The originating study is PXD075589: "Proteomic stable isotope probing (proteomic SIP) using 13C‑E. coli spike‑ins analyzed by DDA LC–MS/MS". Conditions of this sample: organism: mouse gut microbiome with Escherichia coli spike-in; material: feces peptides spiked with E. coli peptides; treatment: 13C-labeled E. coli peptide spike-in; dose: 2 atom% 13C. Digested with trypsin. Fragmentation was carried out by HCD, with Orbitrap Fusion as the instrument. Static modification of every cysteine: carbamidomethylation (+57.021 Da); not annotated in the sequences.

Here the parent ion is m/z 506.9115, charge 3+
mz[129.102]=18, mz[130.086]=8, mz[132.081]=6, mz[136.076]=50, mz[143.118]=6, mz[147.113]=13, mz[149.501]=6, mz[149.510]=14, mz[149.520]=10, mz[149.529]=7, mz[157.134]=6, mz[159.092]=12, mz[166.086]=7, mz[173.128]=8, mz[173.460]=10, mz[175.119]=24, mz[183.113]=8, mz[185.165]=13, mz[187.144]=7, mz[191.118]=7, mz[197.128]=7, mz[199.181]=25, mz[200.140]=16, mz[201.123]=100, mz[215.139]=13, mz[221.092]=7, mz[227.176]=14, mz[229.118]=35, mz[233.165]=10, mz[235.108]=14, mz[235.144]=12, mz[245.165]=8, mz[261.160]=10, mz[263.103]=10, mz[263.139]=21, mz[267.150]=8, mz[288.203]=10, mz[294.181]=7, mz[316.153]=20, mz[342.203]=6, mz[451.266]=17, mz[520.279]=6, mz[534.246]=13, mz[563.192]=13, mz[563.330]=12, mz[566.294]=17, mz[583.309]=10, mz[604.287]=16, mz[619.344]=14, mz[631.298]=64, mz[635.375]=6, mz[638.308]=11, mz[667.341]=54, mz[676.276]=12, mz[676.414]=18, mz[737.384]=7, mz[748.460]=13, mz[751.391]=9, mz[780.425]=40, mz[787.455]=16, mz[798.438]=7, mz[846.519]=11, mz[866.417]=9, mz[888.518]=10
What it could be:
- CSWEILVPNMNR 90%
Formula: C65H103N19O19S2
Precursor mass error: +0.5 ppm
Share of listed intensity explained: 16%
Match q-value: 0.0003
Observed mass: 1517.713 Da
Order not shown by the fragments: C1-E4, L6-V7, N9-N11
Peak labels: 159.092 W immonium | 175.119 y1 | 316.153 y5++ | 534.246 y4 | 563.192 b4 | 631.298 y5 | 676.276 b5